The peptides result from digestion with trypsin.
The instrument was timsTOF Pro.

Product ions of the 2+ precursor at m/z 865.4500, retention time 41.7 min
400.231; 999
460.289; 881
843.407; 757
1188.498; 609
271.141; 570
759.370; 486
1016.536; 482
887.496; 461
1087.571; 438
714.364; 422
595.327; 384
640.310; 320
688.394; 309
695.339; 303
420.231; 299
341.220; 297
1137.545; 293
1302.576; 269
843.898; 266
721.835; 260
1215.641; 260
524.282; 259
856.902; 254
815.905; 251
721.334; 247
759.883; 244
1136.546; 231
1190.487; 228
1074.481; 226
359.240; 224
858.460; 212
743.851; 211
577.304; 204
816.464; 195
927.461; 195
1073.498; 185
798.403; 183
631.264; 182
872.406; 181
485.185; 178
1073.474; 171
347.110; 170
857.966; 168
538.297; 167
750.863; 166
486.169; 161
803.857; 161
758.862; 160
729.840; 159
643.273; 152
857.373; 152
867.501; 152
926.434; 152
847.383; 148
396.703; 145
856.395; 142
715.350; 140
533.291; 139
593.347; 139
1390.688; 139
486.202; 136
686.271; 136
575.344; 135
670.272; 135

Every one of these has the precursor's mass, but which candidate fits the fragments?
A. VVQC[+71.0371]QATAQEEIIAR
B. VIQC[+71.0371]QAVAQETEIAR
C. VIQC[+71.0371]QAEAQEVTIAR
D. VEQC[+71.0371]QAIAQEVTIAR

C fits best. b and y ions with a match: 3 for A, 9 for B, 14 for C and 7 for D.

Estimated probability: 0.99
Peak identities: 341.220 [b3], 359.240 [y3], 460.289 [y4], 688.394 [y6], 695.339 [y12 2+], 714.364 [b6], 750.863 [y13-NH3 2+], 759.370 [y13 2+], 815.905 [y14 2+], 816.464 [y7], 843.407 [b7], 887.496 [y8], 1016.536 [y9], 1087.571 [y10], 1215.641 [y11]